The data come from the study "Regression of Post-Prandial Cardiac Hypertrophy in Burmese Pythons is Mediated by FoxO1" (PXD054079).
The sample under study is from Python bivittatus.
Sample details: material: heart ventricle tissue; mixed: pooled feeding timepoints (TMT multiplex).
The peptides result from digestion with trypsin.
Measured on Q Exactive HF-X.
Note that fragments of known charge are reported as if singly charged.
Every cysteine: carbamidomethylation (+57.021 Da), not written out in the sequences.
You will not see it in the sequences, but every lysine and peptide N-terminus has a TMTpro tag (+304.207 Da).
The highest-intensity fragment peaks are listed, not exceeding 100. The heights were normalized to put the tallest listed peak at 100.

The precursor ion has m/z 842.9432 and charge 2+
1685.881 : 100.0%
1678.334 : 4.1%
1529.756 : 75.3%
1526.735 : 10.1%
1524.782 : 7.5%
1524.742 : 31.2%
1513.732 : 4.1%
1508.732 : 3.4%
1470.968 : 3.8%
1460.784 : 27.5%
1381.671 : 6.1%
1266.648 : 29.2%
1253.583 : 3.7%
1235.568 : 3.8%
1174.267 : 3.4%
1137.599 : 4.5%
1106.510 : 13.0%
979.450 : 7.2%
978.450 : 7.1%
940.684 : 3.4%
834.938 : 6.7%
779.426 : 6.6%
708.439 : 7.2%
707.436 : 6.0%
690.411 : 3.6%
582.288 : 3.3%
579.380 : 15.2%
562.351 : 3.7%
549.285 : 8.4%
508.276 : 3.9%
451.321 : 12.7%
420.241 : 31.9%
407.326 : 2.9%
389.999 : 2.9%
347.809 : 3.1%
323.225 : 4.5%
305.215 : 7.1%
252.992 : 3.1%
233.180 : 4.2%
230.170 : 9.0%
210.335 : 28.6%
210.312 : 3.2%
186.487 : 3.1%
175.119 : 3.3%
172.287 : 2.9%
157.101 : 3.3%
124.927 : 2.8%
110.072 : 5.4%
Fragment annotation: 110.072: Imm-H; 305.215: cleaved tag; 420.241: b1; 451.321: y1; 549.285: b2; 562.351: y2-NH3; 579.380: y2; 690.411: y3-NH3; 707.436: y3; 978.450: b5; 979.450: b5 isotope; 1106.510: b6
First choice: DEYEHQQK (confidence 98%)
Elemental formula: C61[13C]14H115N15[15N]4O24; Mass error: +0.3 ppm; Bond coverage: 5 of 7; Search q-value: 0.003; Species: Python bivittatus; Observed mass: 1683.872 Da; Stretches of unproven order: Y3-H5